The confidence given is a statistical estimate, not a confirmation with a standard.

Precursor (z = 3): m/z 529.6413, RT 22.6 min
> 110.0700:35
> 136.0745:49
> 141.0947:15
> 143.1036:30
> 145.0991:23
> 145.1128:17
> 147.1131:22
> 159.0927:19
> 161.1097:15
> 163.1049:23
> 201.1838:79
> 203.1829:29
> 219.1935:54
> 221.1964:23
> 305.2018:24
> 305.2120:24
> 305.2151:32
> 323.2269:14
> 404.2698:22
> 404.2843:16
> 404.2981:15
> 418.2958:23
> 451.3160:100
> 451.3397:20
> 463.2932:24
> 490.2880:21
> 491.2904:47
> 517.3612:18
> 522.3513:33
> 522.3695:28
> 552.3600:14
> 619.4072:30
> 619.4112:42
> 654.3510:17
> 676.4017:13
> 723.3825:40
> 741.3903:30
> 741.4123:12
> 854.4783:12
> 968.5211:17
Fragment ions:
imm. Y: 136.07
imm. W: 159.09
whole tag: 305.21
y1: 451.32
a1: 463.29
b1: 491.29
y2: 522.35
y3: 619.41
b2: 654.35
b3-H2O: 723.38
b3: 741.39
b4: 854.48
b5: 968.52
Likeliest peptide: [iTRAQ8plex]-WYSLNPAK[iTRAQ8plex]
Assignment confidence: 99%
Mods: an iTRAQ 8-plex tag on the N-terminus and an iTRAQ 8-plex tag on K8; Formula: C61[13C]14H115N17[15N]2O18; Precursor mass error: -3.6 ppm; Matched intensity: 39%; Cleavages seen: 7 of 7; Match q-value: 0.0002; Observed mass: 1585.902 Da

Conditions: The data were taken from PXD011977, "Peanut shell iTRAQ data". Source species: Arachis hypogaea. The sample: run type: fraction series; material: shell; extract: high-pH reversed-phase peptide fraction; itraq channels: mixed treatment conditions. Proteins were subjected to digestion with trypsin. The mass spectrometer was TripleTOF 5600.